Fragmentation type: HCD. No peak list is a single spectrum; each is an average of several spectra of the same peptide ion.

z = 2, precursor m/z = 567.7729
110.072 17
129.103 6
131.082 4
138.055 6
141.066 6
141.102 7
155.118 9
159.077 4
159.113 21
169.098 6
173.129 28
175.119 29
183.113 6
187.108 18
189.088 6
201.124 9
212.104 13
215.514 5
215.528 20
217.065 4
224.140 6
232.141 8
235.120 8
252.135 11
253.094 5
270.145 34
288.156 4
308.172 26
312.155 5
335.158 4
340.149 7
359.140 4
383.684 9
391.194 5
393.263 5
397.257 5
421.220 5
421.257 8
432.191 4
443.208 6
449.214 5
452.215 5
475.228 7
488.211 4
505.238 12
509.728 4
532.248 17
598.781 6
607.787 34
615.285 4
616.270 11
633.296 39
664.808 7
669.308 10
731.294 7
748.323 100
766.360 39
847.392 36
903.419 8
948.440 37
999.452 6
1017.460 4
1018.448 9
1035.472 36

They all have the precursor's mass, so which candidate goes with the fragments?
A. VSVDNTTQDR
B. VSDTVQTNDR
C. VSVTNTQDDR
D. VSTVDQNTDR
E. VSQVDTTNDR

Select D (VSTVDQNTDR). Per candidate, the matched b and y ions number 5 for A, 6 for B, 5 for C, 10 for D and 5 for E.

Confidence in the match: secure, 99%
Annotated peaks:
- 175.119: y1
- 391.194: y3
- 505.238: y4
- 633.296: y5
- 748.323: y6
- 847.392: y7
- 948.440: y8
- 1035.472: y9
- 187.108: b2
- 288.156: b3
- 488.211: y4-NH3
- 615.285: y5-H2O
- 616.270: y5-NH3
- 731.294: y6-NH3
- 1017.460: y9-H2O
- 1018.448: y9-NH3
- 509.728: y9-NH3 2+
- 169.098: b2-H2O
- 270.145: b3-H2O
- 159.113: a2
- 173.129: int(TV-CO)
- 183.113: int(TV-H2O)
- 189.088: int(ST)
- 201.124: int(TV)